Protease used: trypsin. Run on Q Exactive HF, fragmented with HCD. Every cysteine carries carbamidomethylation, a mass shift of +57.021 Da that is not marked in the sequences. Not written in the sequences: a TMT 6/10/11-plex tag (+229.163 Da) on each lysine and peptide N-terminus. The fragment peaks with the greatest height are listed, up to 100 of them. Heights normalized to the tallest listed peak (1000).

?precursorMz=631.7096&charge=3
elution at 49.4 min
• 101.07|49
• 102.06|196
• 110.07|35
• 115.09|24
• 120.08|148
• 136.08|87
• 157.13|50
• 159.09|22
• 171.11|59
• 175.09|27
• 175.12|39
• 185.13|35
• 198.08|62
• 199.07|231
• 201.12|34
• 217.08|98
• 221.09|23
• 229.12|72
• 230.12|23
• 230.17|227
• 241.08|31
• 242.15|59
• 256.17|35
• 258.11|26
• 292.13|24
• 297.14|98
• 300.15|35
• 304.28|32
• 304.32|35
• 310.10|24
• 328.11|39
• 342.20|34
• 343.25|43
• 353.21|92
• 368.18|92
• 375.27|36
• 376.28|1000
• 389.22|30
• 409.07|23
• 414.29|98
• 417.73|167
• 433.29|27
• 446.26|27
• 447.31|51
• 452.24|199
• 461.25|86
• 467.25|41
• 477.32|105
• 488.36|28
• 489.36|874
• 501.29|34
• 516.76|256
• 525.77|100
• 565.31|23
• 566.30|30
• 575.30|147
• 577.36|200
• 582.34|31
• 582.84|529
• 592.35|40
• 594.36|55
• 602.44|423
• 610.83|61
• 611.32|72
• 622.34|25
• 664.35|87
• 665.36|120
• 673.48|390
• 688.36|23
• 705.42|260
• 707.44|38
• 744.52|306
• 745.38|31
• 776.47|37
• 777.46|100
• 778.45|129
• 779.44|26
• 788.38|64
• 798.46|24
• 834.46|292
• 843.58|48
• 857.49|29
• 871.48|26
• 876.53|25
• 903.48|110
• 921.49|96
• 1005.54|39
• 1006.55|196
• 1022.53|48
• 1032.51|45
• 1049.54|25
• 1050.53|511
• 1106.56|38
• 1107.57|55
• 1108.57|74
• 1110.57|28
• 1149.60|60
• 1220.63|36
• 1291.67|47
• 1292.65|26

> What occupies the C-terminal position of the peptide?
That is lysine (K).

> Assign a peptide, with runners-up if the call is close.
LAYQESEVAALLK - 99%

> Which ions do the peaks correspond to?
101.07 imm Q | 102.06 imm E | 136.08 imm Y | 157.13 int(AL-CO) | 171.11 int(VA) | 185.13 int(AL) | 199.07 int(ES-H2O) | 201.12 int(EV-CO) | 217.08 int(ES) | 229.12 int(EV) | 230.17 whole tag | 242.15 int(VAA) | 256.17 int(AAL) | 258.11 int(QE) | 292.13 int(YQ) | 300.15 int(EVA) | 343.25 b1 | 376.28 y1 | 414.29 b2 | 489.36 y2 | 577.36 b3 | 602.44 y3 | 673.48 y4 | 705.42 b4 | 744.52 y5 | 834.46 b5 | 843.58 y6 | 903.48 b6-H2O | 921.49 b6 | 1032.51 b7-H2O | 1050.53 b7 | 1149.60 b8 | 1220.63 b9 | 1291.67 b10

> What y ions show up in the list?
y1, y2, y3, y4, y5 and y6.

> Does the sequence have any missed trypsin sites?
No missed cleavages.

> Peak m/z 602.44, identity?
That's y3 at m/z 602.44, in other words the last 3 residues (LLK), charge 1+.

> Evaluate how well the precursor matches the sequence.
m/z (calc) = 631.7081; error = +2.4 ppm.